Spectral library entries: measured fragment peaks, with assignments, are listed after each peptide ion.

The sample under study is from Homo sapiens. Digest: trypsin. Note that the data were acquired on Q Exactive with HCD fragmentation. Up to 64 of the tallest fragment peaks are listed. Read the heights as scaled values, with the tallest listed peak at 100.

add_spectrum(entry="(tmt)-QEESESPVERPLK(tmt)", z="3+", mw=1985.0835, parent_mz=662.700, mzs=[230.170, 586.413, 916.489, 914.985, 376.276, 577.858, 629.363, 586.663, 919.419, 832.389, 558.819, 616.314, 914.486, 814.927, 358.229, 870.469, 906.475, 371.759, 487.270, 1671.830, 725.488, 1677.854, 685.896, 330.234, 534.344, 700.848, 703.347, 804.390, 446.244, 901.411, 671.866, 866.484, 735.894, 489.360, 544.820, 465.246, 169.133, 1050.651, 188.159, 905.977, 653.033, 525.829, 656.696, 854.529, 248.181, 533.277, 1067.676, 1244.589, 1154.706, 879.472, 806.419, 459.278, 359.212, 652.696, 1600.802, 864.478, 1472.737, 451.209, 173.149, 175.156, 657.363, 791.920, 878.966, 856.465], intensities=[100, 78, 70, 68, 50, 49, 48, 43, 42, 40, 37, 30, 27, 26, 25, 25, 24, 23, 19, 19, 18, 16, 16, 15, 14, 14, 13, 13, 12, 12, 12, 12, 12, 12, 11, 11, 11, 11, 11, 11, 10, 10, 7, 7, 6, 6, 6, 6, 6, 6, 5, 5, 5, 5, 5, 5, 5, 5, 5, 5, 5, 5, 5, 4], ann=["whole tag", "y3", "", "", "y1", "y8 2+", "", "", "b6", "b5", "", "b3", "", "", "b1", "", "", "y4 2+", "b2", "", "y4-NH3", "", "y10 2+", "a1", "y7 2+", "b10 2+", "b4", "a5", "", "b6-H2O", "", "", "", "y2", "", "", "", "y7-NH3", "", "", "", "y7-NH3 2+", "precursor-H2O 3+", "y5-NH3", "", "", "y7", "b9", "y8", "", "y12-NH3 2+", "a2", "", "", "", "", "", "", "", "", "", "", "", ""])
Posterior probability: 0.99

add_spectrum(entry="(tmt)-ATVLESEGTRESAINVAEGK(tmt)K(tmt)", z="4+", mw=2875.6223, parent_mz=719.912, mzs=[907.841, 230.170, 687.907, 687.405, 248.181, 1283.695, 907.505, 376.275, 395.781, 959.527, 715.409, 2825.238, 712.068, 640.041, 743.448, 602.375, 894.473, 893.167, 495.821, 505.319, 1281.683, 501.324, 802.470, 301.207, 838.449, 715.659, 883.161, 901.836, 173.150, 2342.139, 329.239, 859.481, 919.594, 1217.674, 550.341, 749.444, 614.408, 837.447, 273.212, 737.952, 602.331, 186.153, 790.554, 635.438, 1216.671, 460.303, 906.841, 840.457, 882.000, 791.894, 834.474, 575.672, 1773.380, 1044.056, 1390.223, 691.380, 863.929, 816.408, 826.136, 288.204, 967.490, 523.349, 893.970, 937.521], intensities=[100, 76, 53, 46, 35, 29, 29, 27, 25, 15, 14, 13, 13, 13, 13, 12, 12, 12, 11, 11, 11, 10, 10, 6, 6, 6, 6, 6, 6, 5, 5, 5, 5, 5, 5, 5, 5, 5, 5, 4, 4, 4, 4, 4, 4, 4, 4, 4, 4, 4, 4, 4, 4, 4, 4, 4, 4, 3, 3, 3, 3, 3, 3, 3], ann=["", "whole tag", "", "", "", "", "", "y1", "y3 2+", "b7", "precursor-H2O 4+", "", "y16 3+", "y14 3+", "b5", "y7 2+", "b15 2+", "", "y5 2+", "", "", "b3", "y11 2+", "b1", "", "precursor-NH3 4+", "", "", "", "", "", "y20 3+", "y4", "", "", "", "b4", "b14 2+", "a1", "y10 2+", "", "", "y3", "", "", "y4 2+", "", "", "", "", "", "", "", "b18 2+", "", "", "", "", "", "", "", "", "", ""])
Posterior probability: 0.99

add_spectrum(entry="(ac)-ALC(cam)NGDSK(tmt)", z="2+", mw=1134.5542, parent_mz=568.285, mzs=[463.308, 230.170, 376.276, 635.357, 133.043, 749.399, 248.181, 732.373, 227.139, 578.335, 892.404, 275.081, 258.054, 909.428, 430.103, 244.165, 714.360, 274.122, 230.059, 801.397, 183.113, 296.160, 188.159, 617.346, 462.304, 560.325, 495.809, 120.081, 651.335, 246.127, 257.095, 772.407, 537.821, 175.119, 172.072, 315.075, 920.399, 186.153, 173.149, 301.207, 671.355, 313.244, 184.072, 476.237, 800.403, 157.133, 136.076, 358.118, 445.295, 341.092, 392.211, 546.982, 376.252, 139.050, 715.354, 367.070, 571.341, 209.129, 436.093, 414.291, 475.346, 604.385, 540.827, 591.368], intensities=[100, 68, 54, 45, 43, 38, 25, 20, 20, 20, 13, 11, 10, 9, 8, 8, 8, 7, 7, 6, 6, 5, 5, 5, 5, 5, 5, 5, 5, 5, 4, 4, 3, 3, 3, 3, 3, 3, 2, 2, 2, 2, 2, 2, 2, 2, 2, 2, 2, 2, 2, 2, 2, 2, 2, 2, 2, 2, 2, 2, 2, 2, 2, 2], ann=["y2", "whole tag", "y1", "y4", "immonium C(cam)", "y5", "", "y5-NH3", "b2", "y3", "y6-NH3", "internal C(cam)N", "", "y6", "", "", "", "internal LC(cam)", "", "", "", "", "", "y4-H2O", "", "y3-H2O", "", "", "", "internal LC(cam)-CO", "", "", "", "", "internal NG", "", "", "", "", "", "", "", "", "", "", "", "", "", "y2-H2O", "", "", "", "", "", "", "", "", "b2-H2O", "", "", "", "", "", ""])
Posterior probability: 0.99

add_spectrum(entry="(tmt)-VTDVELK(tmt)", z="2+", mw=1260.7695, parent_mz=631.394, mzs=[230.170, 362.749, 765.397, 376.275, 136.076, 473.328, 694.359, 545.313, 329.239, 248.180, 773.424, 717.472, 301.244, 489.360, 442.321, 1103.654, 217.082, 411.777, 411.276, 864.464, 489.793, 470.757, 933.544, 1107.657, 442.247, 393.233, 560.361, 120.081, 175.119, 124.087, 246.165, 265.118, 732.414, 354.235, 570.379, 527.302, 724.499, 565.317, 159.092, 676.348, 173.149, 737.402, 293.113, 188.160, 702.437, 549.834, 176.160, 561.271, 447.311, 464.273, 618.403, 227.103, 199.108, 752.487, 832.493, 505.317, 482.284, 549.330, 725.491, 730.394, 480.799, 1101.573, 266.150, 246.076], intensities=[100, 79, 51, 50, 43, 40, 37, 35, 32, 25, 19, 18, 18, 16, 16, 16, 16, 15, 15, 15, 15, 15, 14, 11, 11, 10, 10, 10, 10, 9, 9, 8, 8, 8, 8, 7, 6, 4, 4, 4, 4, 4, 4, 4, 4, 4, 4, 4, 4, 3, 3, 3, 3, 3, 3, 3, 3, 3, 3, 3, 3, 3, 3, 3], ann=["whole tag", "", "", "y1", "", "", "", "b3", "b1", "", "b5", "y4", "a1", "y2", "", "", "", "", "", "", "", "", "y6", "", "", "", "", "", "", "", "", "", "", "", "", "b3-H2O", "", "", "", "", "", "", "", "", "", "", "", "", "", "", "y3", "", "", "", "y5", "", "", "", "", "", "", "", "", ""])
Posterior probability: 0.99

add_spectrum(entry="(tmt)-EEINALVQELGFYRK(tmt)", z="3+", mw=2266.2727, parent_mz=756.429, mzs=[230.170, 786.420, 899.506, 376.276, 715.383, 488.256, 1055.579, 120.081, 506.810, 359.212, 882.504, 1269.718, 955.515, 1368.780, 601.340, 998.572, 248.181, 1055.087, 393.712, 1141.660, 1012.618, 750.757, 1252.694, 460.260, 299.171, 678.415, 890.517, 762.348, 875.426, 1481.865, 1048.069, 331.219, 175.119, 761.347, 136.076, 825.478, 358.195, 758.426, 955.037, 1046.575, 1953.032, 258.108, 1552.901, 240.098, 833.977, 995.587, 946.513, 1126.631, 750.427, 741.434, 1124.632, 1666.947, 872.474, 228.134, 635.361, 1351.761, 515.350, 188.160, 489.360, 776.955, 684.893, 339.166, 874.426, 186.153], intensities=[100, 74, 53, 45, 44, 39, 36, 28, 28, 25, 25, 23, 23, 23, 23, 18, 17, 16, 14, 13, 13, 12, 12, 12, 12, 11, 11, 11, 11, 11, 11, 11, 10, 10, 10, 9, 9, 9, 9, 8, 8, 8, 8, 8, 8, 8, 8, 8, 8, 8, 7, 7, 7, 7, 7, 7, 7, 7, 7, 7, 7, 6, 6, 6], ann=["whole tag", "b5", "b6", "y1", "b4", "b2", "", "immonium F", "y6 2+", "b1", "y5-NH3", "y8", "", "", "b3", "b7", "", "", "", "y7", "y6", "precursor-NH3 3+", "y8-NH3", "a2", "internal INA", "y3-NH3", "y13 2+", "", "", "y10", "", "a1", "", "", "immonium Y", "y4-NH3", "", "a5", "y14 2+", "", "", "internal QE", "y11", "internal QE-H2O", "y12 2+", "y6-NH3", "b14 2+", "b8", "precursor-H2O 3+", "y10 2+", "y7-NH3", "y12", "", "internal IN", "y8 2+", "y9-NH3", "y2-NH3", "", "", "y11 2+", "y9 2+", "", "", ""])
Posterior probability: 0.99